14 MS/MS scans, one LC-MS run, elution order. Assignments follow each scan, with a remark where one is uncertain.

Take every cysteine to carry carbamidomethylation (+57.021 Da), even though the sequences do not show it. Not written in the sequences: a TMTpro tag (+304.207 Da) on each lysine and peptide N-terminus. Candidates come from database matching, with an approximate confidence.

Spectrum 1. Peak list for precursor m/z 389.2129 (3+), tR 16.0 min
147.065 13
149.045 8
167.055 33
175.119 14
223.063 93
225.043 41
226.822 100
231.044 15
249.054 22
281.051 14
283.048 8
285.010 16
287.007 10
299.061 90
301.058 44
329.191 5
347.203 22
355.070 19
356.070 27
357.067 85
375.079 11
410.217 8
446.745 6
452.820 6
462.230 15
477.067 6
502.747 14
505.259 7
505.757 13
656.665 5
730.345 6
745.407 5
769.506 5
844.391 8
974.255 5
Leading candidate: NERDTAR, strong
Monoisotopic mass: 1164.6172 Da; Matched intensity: 9%; Bond coverage: 3 of 6; Order not shown by the fragments: N1-R3, T5-A6
Assigned peaks:
ion	m/z
y1	175.12
y3-H2O	329.19
y3	347.20
b4++	410.22
y4	462.23
y6-NH3	730.35

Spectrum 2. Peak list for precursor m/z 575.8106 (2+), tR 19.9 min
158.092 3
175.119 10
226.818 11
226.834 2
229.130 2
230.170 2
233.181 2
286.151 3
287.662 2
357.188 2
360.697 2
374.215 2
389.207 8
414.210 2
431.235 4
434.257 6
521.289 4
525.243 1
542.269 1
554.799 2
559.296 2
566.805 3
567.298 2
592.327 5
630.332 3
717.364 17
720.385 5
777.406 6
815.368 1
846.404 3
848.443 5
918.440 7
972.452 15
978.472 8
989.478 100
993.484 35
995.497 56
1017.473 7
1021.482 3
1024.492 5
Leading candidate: ESAQGAGAR, very strong
Monoisotopic mass: 1149.6063 Da; Matched intensity: 24%; Bond coverage: 7 of 8; Order not shown by the fragments: G7-A8
Assigned peaks:
ion	m/z
y1-NH3	158.09
y1	175.12
y2-NH3	229.13
y3-NH3	286.15
y4-NH3	357.19
y4	374.22
y5-NH3	414.21
y5	431.24
b1	434.26
b2	521.29
y6-NH3	542.27
y6	559.30
prec-H2O++	566.81
prec-NH3++	567.30
b3	592.33
y7	630.33
y8	717.36
b4	720.39
b5	777.41
b6	848.44

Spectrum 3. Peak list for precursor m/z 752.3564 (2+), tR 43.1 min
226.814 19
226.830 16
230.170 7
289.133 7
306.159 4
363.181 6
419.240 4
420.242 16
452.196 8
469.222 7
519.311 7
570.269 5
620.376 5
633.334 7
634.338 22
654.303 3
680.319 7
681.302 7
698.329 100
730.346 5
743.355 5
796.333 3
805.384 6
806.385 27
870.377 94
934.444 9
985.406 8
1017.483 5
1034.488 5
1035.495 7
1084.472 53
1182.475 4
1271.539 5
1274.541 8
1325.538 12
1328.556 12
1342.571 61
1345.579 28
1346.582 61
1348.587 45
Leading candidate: DVDGDQTYMR, very strong
Monoisotopic mass: 1502.6996 Da; Matched intensity: 56%; Bond coverage: 7 of 9; Order not shown by the fragments: G4-D5, M9-R10
Assigned peaks:
ion	m/z
y2-NH3	289.13
y2	306.16
b1	420.24
y3-NH3	452.20
y3	469.22
b2	519.31
y4	570.27
b3	634.34
y5-H2O	680.32
y5-NH3	681.30
y5	698.33
prec-H2O++	743.36
y6-NH3	796.33
b5	806.39
y7	870.38
b6	934.44
y8	985.41
b7-H2O	1017.48
b7	1035.50
y9	1084.47

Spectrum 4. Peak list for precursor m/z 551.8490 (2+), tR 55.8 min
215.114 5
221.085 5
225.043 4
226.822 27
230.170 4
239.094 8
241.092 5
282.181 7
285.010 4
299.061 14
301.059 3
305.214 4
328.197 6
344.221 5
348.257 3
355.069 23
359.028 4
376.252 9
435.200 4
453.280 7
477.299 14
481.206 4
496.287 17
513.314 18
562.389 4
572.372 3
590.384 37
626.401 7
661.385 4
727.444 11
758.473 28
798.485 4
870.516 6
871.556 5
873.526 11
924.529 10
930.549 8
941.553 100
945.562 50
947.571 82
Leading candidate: ATLPAIGR, very strong
Monoisotopic mass: 1101.6831 Da; Matched intensity: 31%; Bond coverage: 5 of 7; Order not shown by the fragments: P4-A5, G7-R8
Assigned peaks:
ion	m/z
y2-NH3	215.11
int(LPA)	282.18
cleaved tag	305.21
y3-NH3	328.20
a1	348.26
b1	376.25
b2	477.30
y5-NH3	496.29
y5	513.31
a3	562.39
b3-H2O	572.37
b3	590.38
y6	626.40
y7	727.44
b5	758.47
b6	871.56

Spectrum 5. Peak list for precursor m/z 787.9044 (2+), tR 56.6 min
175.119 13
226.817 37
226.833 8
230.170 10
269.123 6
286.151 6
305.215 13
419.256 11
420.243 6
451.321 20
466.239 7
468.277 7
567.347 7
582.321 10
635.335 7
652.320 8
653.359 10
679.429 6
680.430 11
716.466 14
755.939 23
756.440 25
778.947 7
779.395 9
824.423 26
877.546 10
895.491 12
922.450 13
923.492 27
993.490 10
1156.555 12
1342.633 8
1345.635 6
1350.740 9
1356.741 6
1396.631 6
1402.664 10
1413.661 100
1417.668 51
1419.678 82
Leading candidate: NYAGNVWYQR, very strong
Monoisotopic mass: 1573.7962 Da; Matched intensity: 28%; Bond coverage: 7 of 9; Order not shown by the fragments: G4-N5, Y8-Q9
Assigned peaks:
ion	m/z
y1	175.12
y2-NH3	286.15
cleaved tag	305.22
b1	419.26
y3	466.24
b2	582.32
y4	652.32
b3	653.36
prec-NH3++	779.40
b5	824.42
a6	895.49
y7	922.45
b6	923.49
y8	993.49
y9	1156.56

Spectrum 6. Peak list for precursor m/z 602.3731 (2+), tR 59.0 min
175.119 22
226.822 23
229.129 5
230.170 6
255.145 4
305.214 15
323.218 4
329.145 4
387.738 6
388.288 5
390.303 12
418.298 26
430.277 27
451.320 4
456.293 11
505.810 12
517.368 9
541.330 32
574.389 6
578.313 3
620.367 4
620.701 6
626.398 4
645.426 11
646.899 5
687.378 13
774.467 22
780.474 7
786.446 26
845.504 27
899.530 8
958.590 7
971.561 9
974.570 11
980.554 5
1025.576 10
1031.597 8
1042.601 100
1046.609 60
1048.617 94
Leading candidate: IVGAEALAR, very strong
Monoisotopic mass: 1202.7308 Da; Matched intensity: 34%; Bond coverage: 8 of 8; Order not shown by the fragments: none
Assigned peaks:
ion	m/z
y1	175.12
y2-NH3	229.13
cleaved tag	305.21
int(GAEA)	329.15
a1	390.30
b1	418.30
y4	430.28
b2	517.37
b3	574.39
b4	645.43
y7	687.38
b5	774.47
y8	786.45
b6	845.50
b7	958.59

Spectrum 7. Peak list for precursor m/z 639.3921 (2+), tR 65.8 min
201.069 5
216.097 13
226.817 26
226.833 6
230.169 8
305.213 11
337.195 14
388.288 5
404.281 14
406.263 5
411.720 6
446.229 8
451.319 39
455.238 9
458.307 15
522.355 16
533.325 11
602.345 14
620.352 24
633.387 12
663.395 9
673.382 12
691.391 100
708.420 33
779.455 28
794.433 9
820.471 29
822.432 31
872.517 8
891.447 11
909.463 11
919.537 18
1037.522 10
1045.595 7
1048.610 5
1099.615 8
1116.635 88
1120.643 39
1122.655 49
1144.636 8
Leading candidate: TTLAEVIAR, strong
Monoisotopic mass: 1276.7675 Da; Matched intensity: 11%; Bond coverage: 3 of 8; Order not shown by the fragments: T2-E5, I7-R9
Assigned peaks:
ion	m/z
cleaved tag	305.21
b1	406.26
y4	458.31
b5	820.47
y8	872.52
b6	919.54

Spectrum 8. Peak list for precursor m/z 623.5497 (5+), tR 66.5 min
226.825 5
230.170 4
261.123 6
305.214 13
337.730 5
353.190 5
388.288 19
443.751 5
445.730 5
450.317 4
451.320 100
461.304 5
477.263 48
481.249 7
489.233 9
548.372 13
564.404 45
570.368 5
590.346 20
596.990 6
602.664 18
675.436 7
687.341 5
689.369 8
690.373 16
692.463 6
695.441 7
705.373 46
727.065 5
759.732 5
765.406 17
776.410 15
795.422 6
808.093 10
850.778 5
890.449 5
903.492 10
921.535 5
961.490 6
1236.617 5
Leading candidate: GDIDANAFQHKPYLDQQLK, moderate; else GDIDANAFQHKPYLDQQIK, very weak
Assigned peaks (top candidate):
ion	m/z
int(PY)	261.12
cleaved tag	305.21
y1	451.32
b2	477.26
int(PYLD)	489.23
y2	564.40
int(HK)	570.37
b3	590.35
b11+++	602.66
y3-NH3	675.44
b10++	687.34
b13+++	689.37
y3	692.46
b4	705.37
b14+++	727.07
b15+++	765.41
b5	776.41
b16+++	808.09
b17+++	850.78
b6	890.45
b11++	903.49
b7	961.49
b9	1236.62

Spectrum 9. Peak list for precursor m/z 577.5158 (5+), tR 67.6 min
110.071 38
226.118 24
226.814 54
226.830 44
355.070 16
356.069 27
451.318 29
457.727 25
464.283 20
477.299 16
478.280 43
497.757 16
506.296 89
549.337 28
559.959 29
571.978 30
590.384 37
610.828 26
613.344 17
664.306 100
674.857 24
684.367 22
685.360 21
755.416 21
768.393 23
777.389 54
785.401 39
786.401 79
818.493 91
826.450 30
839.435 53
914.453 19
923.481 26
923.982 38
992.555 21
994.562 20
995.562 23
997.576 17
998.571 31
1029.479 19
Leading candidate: YELHHHVQITDPAIVAAATLSHR, strong
Monoisotopic mass: 2882.5476 Da; Matched intensity: 25%; Bond coverage: 7 of 22; Order not shown by the fragments: Y1-V7, I9-D11, P12-A13, I14-V15, T19-R23
Assigned peaks:
ion	m/z
imm. H	110.07
int(HVQI)	478.28
b11+++	559.96
b7++	610.83
y5	613.34
b8++	674.86
y7	755.42
y8	826.45
b11++	839.44
b13++	923.48
b13++ 13C	923.98

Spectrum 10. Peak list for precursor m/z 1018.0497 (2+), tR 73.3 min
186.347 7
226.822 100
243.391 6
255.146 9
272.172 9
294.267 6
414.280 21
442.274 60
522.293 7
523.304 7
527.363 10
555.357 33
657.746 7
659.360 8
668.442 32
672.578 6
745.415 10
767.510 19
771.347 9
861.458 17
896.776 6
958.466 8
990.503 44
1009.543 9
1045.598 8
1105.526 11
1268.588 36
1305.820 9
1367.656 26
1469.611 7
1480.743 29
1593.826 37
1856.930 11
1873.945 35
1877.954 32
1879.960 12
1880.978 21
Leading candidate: HLIVYDEGNLFSAPR, very strong
Monoisotopic mass: 2034.0859 Da; Matched intensity: 57%; Bond coverage: 8 of 14; Order not shown by the fragments: G8-A13, P14-R15
Assigned peaks:
ion	m/z
y2-NH3	255.15
y2	272.17
a1	414.28
b1	442.27
a2	527.36
b2	555.36
b3	668.44
b4	767.51
y8	861.46
y9	990.50
prec-NH3++	1009.54
b6	1045.60
y10	1105.53
y11	1268.59
y12	1367.66
y13	1480.74
y14	1593.83

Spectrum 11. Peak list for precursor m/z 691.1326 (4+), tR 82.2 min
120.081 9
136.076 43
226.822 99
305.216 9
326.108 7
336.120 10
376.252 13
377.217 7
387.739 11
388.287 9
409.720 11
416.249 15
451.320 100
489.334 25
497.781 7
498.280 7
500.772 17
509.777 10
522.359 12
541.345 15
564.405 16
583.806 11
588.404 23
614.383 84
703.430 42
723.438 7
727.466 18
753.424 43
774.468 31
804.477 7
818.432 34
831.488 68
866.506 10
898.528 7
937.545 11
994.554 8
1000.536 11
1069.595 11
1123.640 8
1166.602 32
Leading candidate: ALVDAGYDGIVSAGVGNGNLYK, very strong
Monoisotopic mass: 2760.4943 Da; Matched intensity: 58%; Bond coverage: 13 of 21; Order not shown by the fragments: D8-G9, I10-V15, G16-N17, G18-N19
Assigned peaks:
ion	m/z
imm. Y	136.08
cleaved tag	305.22
int(GYD)	336.12
b1	376.25
y1	451.32
b2	489.33
y6-NH3++	498.28
b3	588.40
y2	614.38
b4	703.43
y3	727.47
b5	774.47
b6	831.49
y5	898.53
b7	994.55
y7	1069.60
b9	1166.60

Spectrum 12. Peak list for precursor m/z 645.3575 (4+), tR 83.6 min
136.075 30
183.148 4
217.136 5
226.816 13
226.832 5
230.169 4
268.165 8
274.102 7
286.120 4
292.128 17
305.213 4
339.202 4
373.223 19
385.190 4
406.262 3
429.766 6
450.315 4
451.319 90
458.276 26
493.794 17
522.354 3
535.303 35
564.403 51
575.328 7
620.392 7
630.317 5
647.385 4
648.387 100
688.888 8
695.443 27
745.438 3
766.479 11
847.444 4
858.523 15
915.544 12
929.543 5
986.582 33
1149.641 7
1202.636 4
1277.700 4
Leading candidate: TELPIGAYQVSGEYAMIK, moderate; else TELPLGAYQVSGEYAMIK, very weak
Assigned peaks (top candidate):
ion	m/z
imm. Y	136.08
int(PIG)	268.17
int(SGE)	274.10
int(YQ)	292.13
cleaved tag	305.21
int(PIGA)	339.20
b1	406.26
y1	451.32
b2	535.30
y2	564.40
a3	620.39
b3	648.39
y3	695.44
b4	745.44
y4	766.48
b5	858.52
b6	915.54
y5	929.54
b7	986.58
b8	1149.64
y8	1202.64
b9	1277.70

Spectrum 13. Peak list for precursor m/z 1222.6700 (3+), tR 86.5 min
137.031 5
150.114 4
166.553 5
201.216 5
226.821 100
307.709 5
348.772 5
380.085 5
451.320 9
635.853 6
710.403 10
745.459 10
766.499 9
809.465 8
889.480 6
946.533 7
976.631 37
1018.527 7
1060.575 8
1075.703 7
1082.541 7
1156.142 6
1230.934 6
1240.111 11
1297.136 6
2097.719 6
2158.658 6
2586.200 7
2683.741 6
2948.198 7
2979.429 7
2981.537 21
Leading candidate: YIEVHNPLSTTEAQFEGQEIVPITLTK, strong
Monoisotopic mass: 3664.9849 Da; Matched intensity: 30%; Bond coverage: 10 of 26; Order not shown by the fragments: Y1-E3, P7-L8, S9-E16, G17-I20, P22-I23, T24-T26
Assigned peaks:
ion	m/z
y1	451.32
b8++	635.85
b3	710.40
y4	766.50
b4	809.47
b5	946.53
y6	976.63
b6	1060.58
y7	1075.70
b16++	1082.54

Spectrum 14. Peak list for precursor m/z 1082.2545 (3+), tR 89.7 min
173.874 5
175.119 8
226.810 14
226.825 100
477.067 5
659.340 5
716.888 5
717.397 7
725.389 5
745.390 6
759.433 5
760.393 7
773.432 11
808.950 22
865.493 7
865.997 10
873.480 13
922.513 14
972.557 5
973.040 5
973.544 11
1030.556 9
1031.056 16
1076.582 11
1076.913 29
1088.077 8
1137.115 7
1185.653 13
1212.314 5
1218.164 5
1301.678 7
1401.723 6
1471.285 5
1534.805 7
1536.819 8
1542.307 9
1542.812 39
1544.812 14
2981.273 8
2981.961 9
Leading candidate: FETERPSLPAIALNTDNVVLTAIANDR, strong
Monoisotopic mass: 3243.7424 Da; Matched intensity: 44%; Bond coverage: 12 of 26; Order not shown by the fragments: F1-A10, N17-V18, A22-D26
Assigned peaks:
ion	m/z
y1	175.12
y6	659.34
b10++	716.89
y7	760.39
b11++	773.43
b12++	808.95
b13++	865.49
b13++ 13C	866.00
y8	873.48
b14++	922.51
y9	972.56
b15++	973.04
b15++ 13C	973.54
b16++	1030.56
b16++ 13C	1031.06
prec-NH3+++	1076.58
prec-NH3+++ 13C	1076.91
b18++	1137.12
y11	1185.65
y13	1401.72

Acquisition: Protein digestion was performed with trypsin. Instrument = Orbitrap Fusion Lumos.